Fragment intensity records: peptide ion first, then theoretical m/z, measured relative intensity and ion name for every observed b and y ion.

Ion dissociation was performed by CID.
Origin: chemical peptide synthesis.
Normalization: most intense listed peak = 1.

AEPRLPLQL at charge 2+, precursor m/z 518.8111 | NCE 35
(201.087, 0.110) b2
(260.160, 0.040) y2
(389.235, 0.010) b7++
(418.771, 1.000) y7++
(453.264, 0.600) b8++
(454.241, 0.200) b4
(470.297, 0.080) y4
(567.325, 0.090) b5
(583.381, 0.020) y5
(777.462, 0.090) b7
(836.535, 0.370) y7
(905.520, 0.030) b8

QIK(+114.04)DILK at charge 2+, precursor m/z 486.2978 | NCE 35
(147.113, 0.370) y1
(242.150, 0.310) b2
(260.197, 0.400) y2
(300.161, 0.050) b4++
(356.703, 0.150) b5++
(365.727, 0.720) y5++
(373.281, 0.930) y3
(413.245, 0.100) b6++
(422.269, 0.140) y6++
(488.308, 0.020) y4
(599.315, 0.200) b4
(712.399, 0.090) b5
(730.446, 1.000) y5
(825.483, 0.260) b6
(843.530, 0.100) y6

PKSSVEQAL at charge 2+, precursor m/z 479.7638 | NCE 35
(200.613, 0.030) b4++
(203.139, 0.390) y2
(226.155, 0.350) b2
(313.187, 0.300) b3
(314.669, 0.130) b6++
(331.198, 0.180) y3
(378.698, 0.210) b7++
(400.219, 1.000) b4
(414.217, 0.950) b8++
(431.237, 0.030) y8++
(460.240, 0.180) y4
(499.287, 0.520) b5
(559.309, 0.060) y5
(628.330, 0.490) b6
(646.341, 0.020) y6
(733.373, 0.160) y7
(756.389, 0.760) b7
(827.426, 0.470) b8
(861.468, 0.080) y8

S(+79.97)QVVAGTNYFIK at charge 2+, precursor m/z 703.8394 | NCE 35
(260.197, 0.030) y2
(296.064, 0.080) b2
(395.133, 0.450) b3
(407.265, 0.080) y3
(494.201, 0.400) b4
(556.311, 0.070) y10++
(565.238, 0.090) b5
(570.329, 0.060) y4
(684.372, 0.080) y5
(723.307, 0.010) b7
(785.419, 0.070) y6
(842.441, 0.560) y7
(913.478, 1.000) y8
(1000.414, 0.030) b9
(1012.546, 0.540) y9
(1111.615, 0.070) y10
(1147.482, 0.020) b10
(1260.566, 0.050) b11

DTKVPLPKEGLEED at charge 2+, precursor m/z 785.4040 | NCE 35
(345.177, 0.050) b3
(444.245, 0.320) b4
(613.319, 0.020) y11++
(654.382, 0.100) b6
(677.367, 0.050) y12++
(718.885, 0.040) b13++
(727.891, 0.270) y13++
(916.426, 0.180) y8
(1029.510, 0.020) y9
(1126.563, 1.000) y10
(1178.678, 0.020) b11
(1225.631, 0.100) y11

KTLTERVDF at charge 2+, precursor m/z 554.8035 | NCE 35
(166.086, 0.060) y1
(230.150, 0.020) b2
(281.113, 0.030) y2
(343.234, 0.020) b3
(365.216, 0.020) b6++
(414.751, 0.180) b7++
(440.232, 0.070) y7++
(444.282, 0.070) b4
(472.264, 1.000) b8++
(490.756, 0.050) y8++
(536.283, 0.300) y4
(573.324, 0.040) b5
(665.325, 0.060) y5
(729.425, 0.020) b6
(766.373, 0.240) y6
(828.494, 0.020) b7
(879.457, 0.350) y7
(943.521, 0.020) b8
(980.505, 0.580) y8